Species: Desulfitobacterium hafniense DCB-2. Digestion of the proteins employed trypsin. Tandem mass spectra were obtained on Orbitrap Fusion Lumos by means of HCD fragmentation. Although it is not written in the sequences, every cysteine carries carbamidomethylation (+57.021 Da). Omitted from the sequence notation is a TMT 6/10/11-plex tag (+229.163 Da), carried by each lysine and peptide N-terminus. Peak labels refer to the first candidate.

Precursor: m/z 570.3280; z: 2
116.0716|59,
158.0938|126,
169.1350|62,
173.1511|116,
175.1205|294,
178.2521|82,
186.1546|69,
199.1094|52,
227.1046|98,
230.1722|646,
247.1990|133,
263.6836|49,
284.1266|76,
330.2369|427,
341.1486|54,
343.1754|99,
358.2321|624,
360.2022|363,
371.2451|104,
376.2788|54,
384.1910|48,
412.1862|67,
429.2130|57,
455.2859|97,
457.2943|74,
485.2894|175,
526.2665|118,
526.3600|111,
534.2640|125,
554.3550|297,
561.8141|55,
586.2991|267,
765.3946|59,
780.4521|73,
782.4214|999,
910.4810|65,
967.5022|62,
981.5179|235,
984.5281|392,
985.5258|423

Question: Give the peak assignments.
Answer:
158.0938,y1-NH3
175.1205,y1
199.1094,internal PE-CO
227.1046,internal PE
230.1722,tag ion
284.1266,internal PEG
330.2369,a1
341.1486,internal PEGG
343.1754,y4-NH3
358.2321,b1
360.2022,y4
412.1862,internal PEGGA
455.2859,b2
526.3600,a3
554.3550,b3
561.8141,prec-NH3^2
586.2991,y6
765.3946,y8-NH3
780.4521,b5
782.4214,y8

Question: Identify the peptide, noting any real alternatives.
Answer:
- QPVPEGGAR	0.99